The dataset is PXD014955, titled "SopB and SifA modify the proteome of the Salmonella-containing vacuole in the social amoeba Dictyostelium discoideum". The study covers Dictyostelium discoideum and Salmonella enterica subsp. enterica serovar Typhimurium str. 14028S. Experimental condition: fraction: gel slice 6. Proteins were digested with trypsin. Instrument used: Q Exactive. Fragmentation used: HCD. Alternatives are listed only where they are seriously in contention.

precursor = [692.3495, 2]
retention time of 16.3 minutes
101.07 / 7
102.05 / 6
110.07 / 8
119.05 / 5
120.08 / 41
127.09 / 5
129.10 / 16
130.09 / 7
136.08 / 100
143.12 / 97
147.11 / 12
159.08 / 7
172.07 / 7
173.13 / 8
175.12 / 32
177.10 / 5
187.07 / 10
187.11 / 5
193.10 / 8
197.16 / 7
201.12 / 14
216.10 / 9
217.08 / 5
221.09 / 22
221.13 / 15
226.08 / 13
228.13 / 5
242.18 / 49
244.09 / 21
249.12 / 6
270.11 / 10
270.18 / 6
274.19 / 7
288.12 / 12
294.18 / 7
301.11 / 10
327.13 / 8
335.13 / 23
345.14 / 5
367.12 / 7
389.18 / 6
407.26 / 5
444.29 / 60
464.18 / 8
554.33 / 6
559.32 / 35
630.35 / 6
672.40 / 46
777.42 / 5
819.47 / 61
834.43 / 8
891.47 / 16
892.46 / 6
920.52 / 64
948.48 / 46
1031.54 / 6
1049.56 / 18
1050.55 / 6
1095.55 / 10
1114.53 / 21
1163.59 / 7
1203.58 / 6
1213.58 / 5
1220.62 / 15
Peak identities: immonium F 120.08, immonium Y 136.08, int. GN 172.07, y1+ 175.12, a2+ 193.10, int. NQ(deam)-CO 216.10, b2+ 221.09, int. TF-CO 221.13, int. NQ(deam) 244.09, int. TF 249.12, int. GLV 270.18, y2+ 274.19, int. GNQ(deam) 301.11, int. NQ(deam)T-H2O 327.13, b3+ 335.13, int. NQ(deam)T 345.14, y4+ 444.29, b4+ 464.18, y5+ 559.32, y6+ 672.40, y7+ 819.47, y8+ 920.52, y9+ 1049.56, y11+ 1220.62
Best match: YGNQ(deam)TFIDGLVR
Posterior probability: 99%
Modified residues: deamidation on Q4
Theoretical neutral mass: 1382.6830 Da
Error: +1.0 ppm
Backbone bonds with an ion: 10 of 11
Observed mass: 1382.684 Da